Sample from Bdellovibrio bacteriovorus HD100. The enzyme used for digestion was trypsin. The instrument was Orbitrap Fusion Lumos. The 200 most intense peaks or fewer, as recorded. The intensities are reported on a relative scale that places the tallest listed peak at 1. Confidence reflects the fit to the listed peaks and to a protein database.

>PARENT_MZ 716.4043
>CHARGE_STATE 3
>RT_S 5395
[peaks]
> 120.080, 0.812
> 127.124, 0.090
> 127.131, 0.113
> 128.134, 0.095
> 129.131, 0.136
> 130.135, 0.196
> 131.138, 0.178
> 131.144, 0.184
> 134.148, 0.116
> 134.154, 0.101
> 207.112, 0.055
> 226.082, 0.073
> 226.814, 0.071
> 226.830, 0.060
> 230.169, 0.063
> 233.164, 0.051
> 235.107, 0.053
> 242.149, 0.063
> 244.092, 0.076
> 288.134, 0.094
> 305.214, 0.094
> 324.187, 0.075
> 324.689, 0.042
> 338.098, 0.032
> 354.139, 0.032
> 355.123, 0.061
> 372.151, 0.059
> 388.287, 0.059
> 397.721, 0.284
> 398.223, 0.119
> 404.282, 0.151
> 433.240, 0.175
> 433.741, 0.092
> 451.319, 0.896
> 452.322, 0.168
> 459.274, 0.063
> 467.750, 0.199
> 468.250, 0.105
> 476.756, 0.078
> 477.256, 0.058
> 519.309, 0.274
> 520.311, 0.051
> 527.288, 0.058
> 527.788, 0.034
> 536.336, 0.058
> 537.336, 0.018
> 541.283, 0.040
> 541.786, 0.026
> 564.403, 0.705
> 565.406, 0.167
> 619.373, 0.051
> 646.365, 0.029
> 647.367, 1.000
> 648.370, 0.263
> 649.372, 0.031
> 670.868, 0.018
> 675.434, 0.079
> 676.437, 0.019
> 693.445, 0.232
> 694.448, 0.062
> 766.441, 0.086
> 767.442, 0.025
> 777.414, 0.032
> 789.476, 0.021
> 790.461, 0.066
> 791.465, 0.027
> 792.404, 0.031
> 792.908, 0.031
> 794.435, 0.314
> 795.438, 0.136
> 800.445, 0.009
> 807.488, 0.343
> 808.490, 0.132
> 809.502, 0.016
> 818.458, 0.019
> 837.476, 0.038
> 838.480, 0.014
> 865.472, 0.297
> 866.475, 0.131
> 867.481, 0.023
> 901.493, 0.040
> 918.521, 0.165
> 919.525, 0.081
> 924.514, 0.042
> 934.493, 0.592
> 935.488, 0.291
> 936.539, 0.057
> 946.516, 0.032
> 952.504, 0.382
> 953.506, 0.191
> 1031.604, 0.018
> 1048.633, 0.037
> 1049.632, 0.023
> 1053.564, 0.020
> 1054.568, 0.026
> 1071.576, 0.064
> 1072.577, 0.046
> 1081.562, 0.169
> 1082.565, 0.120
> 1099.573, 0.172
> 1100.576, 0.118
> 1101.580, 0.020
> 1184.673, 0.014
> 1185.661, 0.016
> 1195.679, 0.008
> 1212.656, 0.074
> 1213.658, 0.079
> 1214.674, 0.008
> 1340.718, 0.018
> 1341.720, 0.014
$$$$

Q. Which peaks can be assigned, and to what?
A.
  647.37 b3
  451.32 y1
  120.08 imm(F)
  564.40 y2
  934.49 b6-H2O
  952.50 b6
  807.49 y4
  794.44 b4
  865.47 b5
  519.31 b2
  648.37 b3 M+1
  693.45 y3
  130.14 reporter
  953.51 b6 M+1
  131.14 reporter
  131.14 reporter
  1099.57 b7
  1081.56 b7-H2O
  452.32 y1 M+1
  565.41 y2 M+1
  918.52 y5-NH3
  404.28 b1
  795.44 b4 M+1
  129.13 reporter
  808.49 y4 M+1
  866.48 b5 M+1
  1082.57 b7-H2O M+1
  1100.58 b7 M+1
  134.15 reporter
  127.13 reporter
  134.15 reporter
  128.13 reporter
  305.21 cleaved tag
  127.12 reporter
  766.44 a4
  919.53 y5-NH3 M+1
  1213.66 b8 M+1
  675.43 y3-H2O
  244.09 int. DQ
  1212.66 b8
  790.46 y4-NH3
  1071.58 a7
  242.15 int. LQ
  459.27 y5-H2O++
  694.45 y3 M+1
  372.15 int. QNE
  207.11 int. SF-CO
  235.11 int. SF
  619.37 a3
  520.31 b2 M+1
  1072.58 a7 M+1
  924.51 a6
  837.48 a5
  1048.63 y6
  354.14 int. QNE-H2O
  777.41 b4-NH3
  649.37 b3 M+2
  791.47 y4-NH3 M+1
  767.44 a4 M+1
  1049.63 y6 M+1
  867.48 b5 M+2
  789.48 y4-H2O
  1101.58 b7 M+2
  676.44 y3-H2O M+1
  1031.60 y6-NH3
  1340.72 b9
  1341.72 b9 M+1
  838.48 a5 M+1

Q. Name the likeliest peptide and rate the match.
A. {"(+304.21)-VDQFASFLQNELK(+304.21)": 0.99}